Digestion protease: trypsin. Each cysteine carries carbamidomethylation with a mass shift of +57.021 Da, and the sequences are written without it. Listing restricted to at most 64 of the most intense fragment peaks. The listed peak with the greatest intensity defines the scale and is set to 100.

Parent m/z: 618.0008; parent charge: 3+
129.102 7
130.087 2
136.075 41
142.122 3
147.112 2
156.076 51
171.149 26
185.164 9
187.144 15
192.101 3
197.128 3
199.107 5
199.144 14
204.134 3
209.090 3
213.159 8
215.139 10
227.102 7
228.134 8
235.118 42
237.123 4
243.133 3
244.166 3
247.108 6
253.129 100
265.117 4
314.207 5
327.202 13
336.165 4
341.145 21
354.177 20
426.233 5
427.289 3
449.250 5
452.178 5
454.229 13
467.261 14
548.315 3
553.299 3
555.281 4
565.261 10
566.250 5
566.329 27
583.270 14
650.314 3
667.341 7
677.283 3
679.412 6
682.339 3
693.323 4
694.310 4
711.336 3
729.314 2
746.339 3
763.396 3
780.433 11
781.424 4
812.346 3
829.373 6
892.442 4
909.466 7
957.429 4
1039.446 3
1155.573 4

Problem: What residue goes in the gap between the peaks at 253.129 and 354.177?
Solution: It works out to 101.048, which fits threonine (T) (residue mass 101.048).

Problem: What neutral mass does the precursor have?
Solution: Using (m/z − 1.00728) × 3, the mass is 1850.981 Da.

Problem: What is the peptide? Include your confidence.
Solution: VVQPENLEYTIVITPH
Estimated probability: 99%

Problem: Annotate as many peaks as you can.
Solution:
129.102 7 n/a
130.087 2 n/a
136.075 41 immonium Y
142.122 3 n/a
147.112 2 n/a
156.076 51 y1
171.149 26 a2
185.164 9 internal-IV-CO
187.144 15 internal-TI-CO
192.101 3 n/a
197.128 3 internal-TI-H2O
199.107 5 internal-TP
199.144 14 b2
204.134 3 n/a
209.090 3 internal-PE-H2O
213.159 8 internal-IV
215.139 10 internal-TI
227.102 7 internal-PE
228.134 8 internal-VQ
235.118 42 y2-H2O
237.123 4 internal-YT-CO
243.133 3 internal-LE
244.166 3 n/a
247.108 6 internal-YT-H2O
253.129 100 y2
265.117 4 internal-YT
314.207 5 internal-TIV
327.202 13 b3
336.165 4 y3-H2O
341.145 21 internal-PEN
354.177 20 y3
426.233 5 n/a
427.289 3 internal-TIVI
449.250 5 y4-H2O
452.178 5 n/a
454.229 13 internal-VQPE
467.261 14 y4
548.315 3 y5-H2O
553.299 3 b5
555.281 4 n/a
565.261 10 n/a
566.250 5 n/a
566.329 27 y5
583.270 14 internal-PENLE
650.314 3 b6-NH3
667.341 7 b6
677.283 3 n/a
679.412 6 y6
682.339 3 n/a
693.323 4 n/a
694.310 4 n/a
711.336 3 n/a
729.314 2 n/a
746.339 3 internal-PENLEY
763.396 3 y13++
780.433 11 n/a
781.424 4 n/a
812.346 3 n/a
829.373 6 n/a
892.442 4 b8-NH3
909.466 7 b8
957.429 4 n/a
1039.446 3 n/a
1155.573 4 b10-H2O

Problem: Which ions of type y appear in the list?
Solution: y1, y2, y3, y4, y5, y6 and y13.